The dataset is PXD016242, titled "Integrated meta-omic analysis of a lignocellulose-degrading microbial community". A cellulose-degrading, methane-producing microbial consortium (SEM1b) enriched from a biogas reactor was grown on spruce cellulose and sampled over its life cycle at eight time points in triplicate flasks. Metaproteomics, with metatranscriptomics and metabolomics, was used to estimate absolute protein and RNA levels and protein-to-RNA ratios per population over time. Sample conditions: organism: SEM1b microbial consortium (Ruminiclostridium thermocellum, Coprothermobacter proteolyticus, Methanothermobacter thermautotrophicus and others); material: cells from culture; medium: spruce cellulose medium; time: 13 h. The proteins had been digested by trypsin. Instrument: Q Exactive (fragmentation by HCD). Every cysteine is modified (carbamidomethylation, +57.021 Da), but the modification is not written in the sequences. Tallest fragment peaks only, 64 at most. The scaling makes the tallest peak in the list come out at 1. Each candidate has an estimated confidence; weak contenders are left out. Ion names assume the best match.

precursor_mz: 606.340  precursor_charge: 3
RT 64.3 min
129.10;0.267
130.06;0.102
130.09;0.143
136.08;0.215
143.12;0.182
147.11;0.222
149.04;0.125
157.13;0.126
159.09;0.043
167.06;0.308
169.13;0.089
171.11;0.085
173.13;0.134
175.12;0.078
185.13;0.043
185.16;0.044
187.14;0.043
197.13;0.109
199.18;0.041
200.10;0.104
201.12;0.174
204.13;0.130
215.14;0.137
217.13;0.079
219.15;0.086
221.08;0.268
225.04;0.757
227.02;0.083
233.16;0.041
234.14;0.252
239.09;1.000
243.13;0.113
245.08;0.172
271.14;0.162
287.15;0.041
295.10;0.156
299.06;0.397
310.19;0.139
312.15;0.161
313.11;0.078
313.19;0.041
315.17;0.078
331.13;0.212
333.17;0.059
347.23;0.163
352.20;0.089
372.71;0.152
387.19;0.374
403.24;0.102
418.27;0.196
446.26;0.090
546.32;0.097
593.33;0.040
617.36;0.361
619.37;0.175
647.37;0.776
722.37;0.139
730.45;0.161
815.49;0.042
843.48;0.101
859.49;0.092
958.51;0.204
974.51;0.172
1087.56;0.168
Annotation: y1-H2O 129.10, y1-NH3 130.09, y1 147.11, y4-NH3++ 201.12, a2 219.15, y2 234.14, AQA internal 271.14, PVD internal 312.15, LAQ internal 313.19, y3 347.23, b6++ 372.71, b3 403.24, y4 418.27, y5 546.32, y6 617.36, a5 619.37, b5 647.37, y7 730.45, a7 815.49, b7 843.48, y8 859.49, b8 958.51, y9 974.51, b9 1087.56
First choice: VFRPFPVDELAQALSK [very strong, 99%]
Mods: none
Chemical formula: C85H133N21O23
Matched intensity: 41%
Bonds covered: 12 of 15
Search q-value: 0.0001
Taxon: Acetivibrio thermocellus
Measured neutral mass: 1815.998 Da
Residues whose order the peaks leave open: V1-R3, P4-F5